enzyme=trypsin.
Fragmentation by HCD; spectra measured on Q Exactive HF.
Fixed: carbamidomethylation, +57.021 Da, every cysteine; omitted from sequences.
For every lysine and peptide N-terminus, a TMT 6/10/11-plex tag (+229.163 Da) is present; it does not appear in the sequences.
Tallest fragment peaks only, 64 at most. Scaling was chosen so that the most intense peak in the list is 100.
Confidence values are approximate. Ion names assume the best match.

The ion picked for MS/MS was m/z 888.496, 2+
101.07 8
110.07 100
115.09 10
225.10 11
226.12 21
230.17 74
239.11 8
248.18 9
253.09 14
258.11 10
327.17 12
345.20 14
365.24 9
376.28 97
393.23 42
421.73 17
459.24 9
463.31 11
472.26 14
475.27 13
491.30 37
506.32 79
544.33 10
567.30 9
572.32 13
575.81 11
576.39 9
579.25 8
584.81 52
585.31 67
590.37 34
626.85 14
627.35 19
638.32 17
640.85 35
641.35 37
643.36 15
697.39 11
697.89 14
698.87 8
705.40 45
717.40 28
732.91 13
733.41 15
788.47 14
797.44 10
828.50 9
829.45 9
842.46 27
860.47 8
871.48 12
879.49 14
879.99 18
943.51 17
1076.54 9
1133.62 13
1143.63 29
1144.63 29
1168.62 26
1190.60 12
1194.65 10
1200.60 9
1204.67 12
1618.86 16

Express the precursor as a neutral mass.
1774.977 Da, i.e. (m/z − 1.00728) × 2.

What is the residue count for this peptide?
Residue count: 12.

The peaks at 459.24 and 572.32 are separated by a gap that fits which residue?
Between the peaks lies a gap of 113.08, matching leucine or isoleucine (L/I), for which the residue mass is 113.08.

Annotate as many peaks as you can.
376.28: y1, 463.31: y2, 576.39: y3, 1133.62: y8, 1204.67: y9, 345.20: b1, 459.24: b2, 572.32: b3, 643.36: b4, 1200.60: b9, 544.33: a3, 879.49: parent-H2O 2+, 879.99: parent-NH3 2+, 230.17: whole tag

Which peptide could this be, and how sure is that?
DNIAGEELELSK, probability 99%
Apparently also in the isolation window: YLPPQTVDHIAQEQEGDLDPQTHDVDK, 4+, precursor 887.45. Ions: 491.30: y2, 506.32: b2, 590.37: y3, 705.40: y4, 842.46: y5, 943.51: y6, 1143.63: b8, 1168.62: y8